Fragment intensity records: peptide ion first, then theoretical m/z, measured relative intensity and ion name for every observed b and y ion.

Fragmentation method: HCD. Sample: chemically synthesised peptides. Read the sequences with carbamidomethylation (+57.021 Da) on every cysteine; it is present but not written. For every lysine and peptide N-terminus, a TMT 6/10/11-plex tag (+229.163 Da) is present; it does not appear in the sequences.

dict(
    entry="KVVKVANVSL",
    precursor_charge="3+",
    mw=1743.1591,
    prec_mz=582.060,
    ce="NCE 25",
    mz=[132.102, 219.134, 294.218, 318.202, 343.752, 393.286, 571.915, 621.449, 656.968, 713.989, 763.523, 807.039, 959.609, 1058.677, 1157.745],
    intensity=[21, 100, 21, 7, 36, 64, 64, 43, 57, 71, 100, 29, 14, 7, 7],
    label=["y1", "y2", "b1²⁺", "y3", "b2²⁺", "b3²⁺", "b4²⁺", "b5²⁺", "b6²⁺", "b7²⁺", "b8²⁺", "b9²⁺", "y7", "y8", "y9"]
)

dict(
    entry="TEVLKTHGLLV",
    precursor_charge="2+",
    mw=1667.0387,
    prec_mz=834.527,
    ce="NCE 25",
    mz=[331.218, 460.260, 538.335, 559.329, 634.392, 639.382, 662.903, 672.413, 719.445, 775.987, 996.640, 1029.671, 1109.724, 1130.719],
    intensity=[3, 10, 6, 6, 44, 5, 25, 7, 74, 100, 7, 5, 4, 4],
    label=["b1", "b2", "y5", "b3", "b7²⁺", "y6", "b8²⁺", "b4", "b9²⁺", "b10²⁺", "y7", "b5", "y8", "b6"]
)

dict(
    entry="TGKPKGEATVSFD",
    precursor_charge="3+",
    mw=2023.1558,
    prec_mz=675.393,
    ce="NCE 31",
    mz=[134.045, 281.113, 331.218, 368.145, 373.252, 600.408, 640.340, 693.440, 728.958, 779.482, 829.016, 847.480, 872.532],
    intensity=[12, 60, 8, 20, 28, 16, 8, 32, 28, 72, 68, 16, 100],
    label=["y1", "y2", "b1", "y3", "b3²⁺", "b5²⁺", "y10²⁺", "b7²⁺", "b8²⁺", "b9²⁺", "b10²⁺", "y12²⁺", "b11²⁺"]
)

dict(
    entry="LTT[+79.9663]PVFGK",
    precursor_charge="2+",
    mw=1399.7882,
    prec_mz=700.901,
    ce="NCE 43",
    mz=[343.254, 376.276, 433.297, 444.302, 580.366, 679.434, 776.487],
    intensity=[100, 70, 74, 40, 92, 18, 82],
    label=["b1", "y1", "y2", "b2", "y3", "y4", "y5"]
)

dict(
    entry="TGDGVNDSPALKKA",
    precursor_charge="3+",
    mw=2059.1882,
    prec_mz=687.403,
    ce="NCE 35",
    mz=[331.218, 388.239, 402.789, 447.313, 459.331, 503.266, 543.376, 560.288, 586.892, 644.405, 659.356, 701.427, 773.399, 779.472, 804.571, 807.449, 836.985, 865.496, 888.426, 975.458, 988.692, 1085.745, 1143.548, 1172.777],
    intensity=[9, 5, 5, 13, 8, 45, 33, 9, 100, 5, 13, 10, 4, 30, 7, 5, 2, 7, 43, 8, 4, 6, 5, 3],
    label=["b1", "b2", "y3²⁺", "y2", "y4²⁺", "b3", "y6²⁺", "b4", "y7²⁺", "y8²⁺", "b5", "y9²⁺", "b6", "y11²⁺", "y3", "b12²⁺", "y12²⁺", "y13²⁺", "b7", "b8", "y5", "y6", "b10", "y7"]
)

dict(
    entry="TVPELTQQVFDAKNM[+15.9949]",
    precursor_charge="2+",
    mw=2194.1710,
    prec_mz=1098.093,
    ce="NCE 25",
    mz=[430.286, 708.391, 883.453, 958.548, 1015.570],
    intensity=[100, 50, 17, 17, 17],
    label=["b2", "y4", "y13²⁺", "b13²⁺", "b14²⁺"]
)

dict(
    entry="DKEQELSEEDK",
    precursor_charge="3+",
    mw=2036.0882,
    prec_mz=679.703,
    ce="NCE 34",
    mz=[345.197, 351.731, 376.276, 416.252, 480.282, 491.303, 544.803, 601.345, 620.345, 644.861, 709.382, 749.388, 773.904, 831.417, 836.420, 846.956, 949.504, 1078.547, 1206.605],
    intensity=[21, 8, 67, 29, 29, 25, 100, 83, 29, 42, 33, 21, 21, 62, 50, 21, 17, 4, 4],
    label=["b1", "b2²⁺", "y1", "b3²⁺", "b4²⁺", "y2", "b5²⁺", "b6²⁺", "y3", "b7²⁺", "b8²⁺", "y4", "b9²⁺", "b10²⁺", "y5", "y10²⁺", "y6", "y7", "y8"]
)

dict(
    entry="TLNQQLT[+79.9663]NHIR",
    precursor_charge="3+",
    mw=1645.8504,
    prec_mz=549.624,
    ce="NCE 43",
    mz=[175.119, 213.135, 288.203, 331.218, 425.262, 444.302, 539.305, 558.345, 686.403, 814.462],
    intensity=[63, 6, 34, 100, 20, 83, 26, 78, 23, 8],
    label=["y1", "y3²⁺", "y2", "b1", "y3", "b2", "y4", "b3", "b4", "b5"]
)